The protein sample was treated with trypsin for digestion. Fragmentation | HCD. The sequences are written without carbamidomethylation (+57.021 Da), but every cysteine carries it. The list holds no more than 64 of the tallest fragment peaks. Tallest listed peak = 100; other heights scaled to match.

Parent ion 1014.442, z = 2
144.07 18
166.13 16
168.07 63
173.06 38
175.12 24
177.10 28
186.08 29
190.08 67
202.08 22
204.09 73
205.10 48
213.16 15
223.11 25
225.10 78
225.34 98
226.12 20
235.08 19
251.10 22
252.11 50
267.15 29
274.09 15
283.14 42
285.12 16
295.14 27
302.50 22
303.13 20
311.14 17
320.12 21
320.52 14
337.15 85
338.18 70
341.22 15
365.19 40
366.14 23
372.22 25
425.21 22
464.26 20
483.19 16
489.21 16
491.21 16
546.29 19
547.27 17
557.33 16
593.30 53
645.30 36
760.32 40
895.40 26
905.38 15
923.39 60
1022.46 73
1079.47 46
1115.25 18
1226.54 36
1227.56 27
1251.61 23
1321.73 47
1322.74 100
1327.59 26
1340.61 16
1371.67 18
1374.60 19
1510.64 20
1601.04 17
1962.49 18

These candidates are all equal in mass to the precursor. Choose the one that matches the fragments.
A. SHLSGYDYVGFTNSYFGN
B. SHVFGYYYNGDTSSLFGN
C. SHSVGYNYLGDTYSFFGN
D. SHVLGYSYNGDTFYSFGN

SHLSGYDYVGFTNSYFGN, labeled A.

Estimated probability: 99%
Ion assignments: {"190.08": "y2", "337.15": "y3", "225.10": "b2", "338.18": "b3", "425.21": "b4", "645.30": "b6", "760.32": "b7", "923.39": "b8", "1022.46": "b9", "1079.47": "b10", "1226.54": "b11", "1327.59": "b12", "173.06": "y2-NH3", "320.12": "y3-NH3", "483.19": "y4-NH3", "905.38": "b8-H2O", "1510.64": "b14-H2O", "895.40": "a8", "285.12": "TNS-H2O internal", "303.13": "TNS internal"}
Likely interfering peptide: NHLVEIPPNLPSSLVELR/2 at m/z 1014.07, with y1 175.12, b2 252.11, b3 365.19, b4 464.26, b5 593.30, y12 1321.73